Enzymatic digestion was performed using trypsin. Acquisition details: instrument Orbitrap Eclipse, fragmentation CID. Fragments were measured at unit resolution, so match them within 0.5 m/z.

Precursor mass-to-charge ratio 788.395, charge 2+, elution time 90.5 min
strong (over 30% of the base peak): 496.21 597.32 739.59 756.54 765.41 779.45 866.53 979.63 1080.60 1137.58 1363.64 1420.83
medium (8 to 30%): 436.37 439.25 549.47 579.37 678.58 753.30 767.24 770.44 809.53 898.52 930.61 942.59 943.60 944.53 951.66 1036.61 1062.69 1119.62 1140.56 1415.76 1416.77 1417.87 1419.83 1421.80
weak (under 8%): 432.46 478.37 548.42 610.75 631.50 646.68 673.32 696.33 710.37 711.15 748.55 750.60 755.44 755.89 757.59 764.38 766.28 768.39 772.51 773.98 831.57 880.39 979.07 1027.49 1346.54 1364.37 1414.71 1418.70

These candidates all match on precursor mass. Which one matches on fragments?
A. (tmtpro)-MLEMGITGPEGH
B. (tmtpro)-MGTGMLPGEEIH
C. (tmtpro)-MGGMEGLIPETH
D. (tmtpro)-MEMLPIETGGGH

(tmtpro)-MLEMGITGPEGH, option A.

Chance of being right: 0.99
Labelled peaks: 979.63 = b6+, 1080.60 = b7+, 1420.83 = b11+, 1137.58 = b8+, 597.32 = y6+, 1363.64 = b10+, 866.53 = b5+, 496.21 = y5+, 779.45 = precursor-H2O++, 678.58 = b3+, 767.24 = y8+, 1421.80 = b11+ isotope, 1119.62 = b8-H2O+, 809.53 = b4+, 898.52 = y9+, 439.25 = y4+, 951.66 = a6+, 1140.56 = y11+, 436.37 = b1+, 549.47 = b2+, 1062.69 = b7-H2O+, 579.37 = y6-H2O+, 710.37 = y7+, 880.39 = y9-H2O+, 1027.49 = y10+, 768.39 = y8+ isotope, 478.37 = y5-H2O+